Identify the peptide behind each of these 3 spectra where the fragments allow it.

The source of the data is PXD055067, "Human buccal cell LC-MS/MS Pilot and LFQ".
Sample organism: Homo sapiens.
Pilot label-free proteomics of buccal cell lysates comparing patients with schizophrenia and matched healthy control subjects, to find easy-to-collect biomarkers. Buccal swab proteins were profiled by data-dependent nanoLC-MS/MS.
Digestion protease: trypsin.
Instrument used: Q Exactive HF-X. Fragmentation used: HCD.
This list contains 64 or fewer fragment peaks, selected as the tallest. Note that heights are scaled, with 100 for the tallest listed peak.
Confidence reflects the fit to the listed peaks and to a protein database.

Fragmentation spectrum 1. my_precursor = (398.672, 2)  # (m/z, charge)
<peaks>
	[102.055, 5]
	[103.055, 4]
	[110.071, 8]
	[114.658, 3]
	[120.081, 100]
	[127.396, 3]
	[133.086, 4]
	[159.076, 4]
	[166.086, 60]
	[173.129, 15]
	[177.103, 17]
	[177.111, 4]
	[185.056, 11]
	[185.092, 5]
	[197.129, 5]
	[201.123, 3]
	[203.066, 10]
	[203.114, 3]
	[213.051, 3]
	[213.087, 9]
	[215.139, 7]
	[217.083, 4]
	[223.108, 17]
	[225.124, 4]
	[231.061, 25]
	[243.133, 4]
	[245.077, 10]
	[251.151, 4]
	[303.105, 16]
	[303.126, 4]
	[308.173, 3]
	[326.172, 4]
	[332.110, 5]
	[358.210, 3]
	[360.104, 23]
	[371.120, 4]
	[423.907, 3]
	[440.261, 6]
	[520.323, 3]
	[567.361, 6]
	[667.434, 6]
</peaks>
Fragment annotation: y1 +F 166.09, y2 +G 223.11, b2 +DD 231.06, b3 +E 360.10, b2-H2O 213.05, a2 203.07, a3 332.11, TG internal 159.08, LT-H2O internal 197.13, LT internal 215.14, DE-CO internal 217.08, EL-H2O internal 225.12, EL internal 243.13, DE internal 245.08, immonium E 102.06, immonium F 120.08
Plausible peptides: {"DDELTGF": "70%", "anything else": "30%"}
Neutral mass: 795.329 Da

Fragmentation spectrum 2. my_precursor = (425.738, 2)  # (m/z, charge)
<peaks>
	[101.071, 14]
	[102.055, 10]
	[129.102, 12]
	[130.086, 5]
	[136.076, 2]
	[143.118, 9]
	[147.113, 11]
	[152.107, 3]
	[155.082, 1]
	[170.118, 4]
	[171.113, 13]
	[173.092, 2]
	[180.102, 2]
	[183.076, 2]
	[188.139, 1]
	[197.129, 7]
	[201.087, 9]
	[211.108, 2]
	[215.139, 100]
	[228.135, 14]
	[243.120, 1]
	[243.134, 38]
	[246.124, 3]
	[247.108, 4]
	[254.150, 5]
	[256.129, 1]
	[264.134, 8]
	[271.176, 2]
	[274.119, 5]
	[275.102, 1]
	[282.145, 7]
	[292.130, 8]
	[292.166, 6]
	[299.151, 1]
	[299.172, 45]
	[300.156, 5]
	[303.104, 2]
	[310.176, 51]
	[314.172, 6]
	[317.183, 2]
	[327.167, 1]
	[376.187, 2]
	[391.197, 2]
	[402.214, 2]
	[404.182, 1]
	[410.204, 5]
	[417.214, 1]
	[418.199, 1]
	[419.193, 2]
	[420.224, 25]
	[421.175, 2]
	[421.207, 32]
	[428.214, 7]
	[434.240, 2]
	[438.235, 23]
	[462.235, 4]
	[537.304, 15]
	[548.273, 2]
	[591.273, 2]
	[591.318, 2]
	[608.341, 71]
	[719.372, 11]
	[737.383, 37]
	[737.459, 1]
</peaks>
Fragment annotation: y1 +K 147.11, y2 +Y 310.18, y3 +Q 438.24, y4 +V 537.30, y5 +A 608.34, y6 +E 737.38, b2 +LE 243.13, b3 +A 314.17, y1-H2O 129.10, y1-NH3 130.09, y2-H2O 292.17, y3-H2O 420.22, y3-NH3 421.21, y5-NH3 591.32, y6-H2O 719.37, a2 215.14, AV-CO internal 143.12, AV internal 171.11, EA-CO internal 173.09, EA-H2O internal 183.08, EA internal 201.09, VQ internal 228.14, QY-CO internal 264.13, EAV-H2O internal 282.15, QY internal 292.13, AVQ internal 299.17, EAV internal 300.16, VQY internal 391.20, EAVQ internal 428.21, AVQY internal 462.24, immonium Q 101.07, immonium E 102.06, immonium Y 136.08
Plausible peptides: {"LEAVQYK": "99%"}
Molecular formula: C39H63N9O12
Share of listed intensity explained: 89%
Taxon: Homo sapiens
Neutral mass: 849.461 Da

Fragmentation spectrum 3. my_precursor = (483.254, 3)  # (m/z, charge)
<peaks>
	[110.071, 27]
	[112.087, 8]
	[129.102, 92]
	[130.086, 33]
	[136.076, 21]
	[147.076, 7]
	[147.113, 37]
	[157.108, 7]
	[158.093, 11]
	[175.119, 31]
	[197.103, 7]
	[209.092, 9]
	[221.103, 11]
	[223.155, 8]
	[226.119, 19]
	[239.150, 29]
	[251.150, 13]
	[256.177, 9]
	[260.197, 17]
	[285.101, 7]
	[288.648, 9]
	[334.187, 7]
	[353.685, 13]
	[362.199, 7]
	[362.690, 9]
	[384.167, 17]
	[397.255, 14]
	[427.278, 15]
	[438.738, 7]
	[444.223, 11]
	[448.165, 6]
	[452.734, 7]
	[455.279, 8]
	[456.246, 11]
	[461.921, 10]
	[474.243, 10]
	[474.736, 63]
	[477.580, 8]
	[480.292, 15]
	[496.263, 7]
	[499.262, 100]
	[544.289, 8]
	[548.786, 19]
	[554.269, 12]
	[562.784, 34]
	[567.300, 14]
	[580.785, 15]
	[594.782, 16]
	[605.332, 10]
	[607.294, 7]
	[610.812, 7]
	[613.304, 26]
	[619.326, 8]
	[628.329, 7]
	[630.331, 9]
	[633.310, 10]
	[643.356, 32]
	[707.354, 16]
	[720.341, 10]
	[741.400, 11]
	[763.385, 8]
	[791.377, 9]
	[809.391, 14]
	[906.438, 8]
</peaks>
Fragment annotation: y1 +K 147.11, y2 +L 260.20, y3 +H 397.26, y4 +M[Oxidation] 544.29, y5 +Y 707.35, b2 +VR 256.18, b5 +AGD 499.26, b6 +N 613.30, b7 +K 741.40, b8++ +Y 452.73, b10++ +M[Oxidation]H 594.78, y1-H2O 129.10, y1-NH3 130.09, y4-CH4SO 480.29, y5-CH4SO 643.36, b2-NH3 239.15, b7-H2O++ 362.20, b7-NH3++ 362.69, b8-NH3++ 444.22, prec-CH4SO+++ 461.92, prec-NH3+++ 477.58, YM[Oxidation]H internal 448.17, immonium H 110.07, immonium R-NH3 112.09, immonium Y 136.08
Plausible peptides: {"VRAGDNKYM[Oxidation]HLK": "99%"}
Molecular formula: C62H102N20O18S
Share of listed intensity explained: 54%
Taxon: Homo sapiens
Neutral mass: 1446.740 Da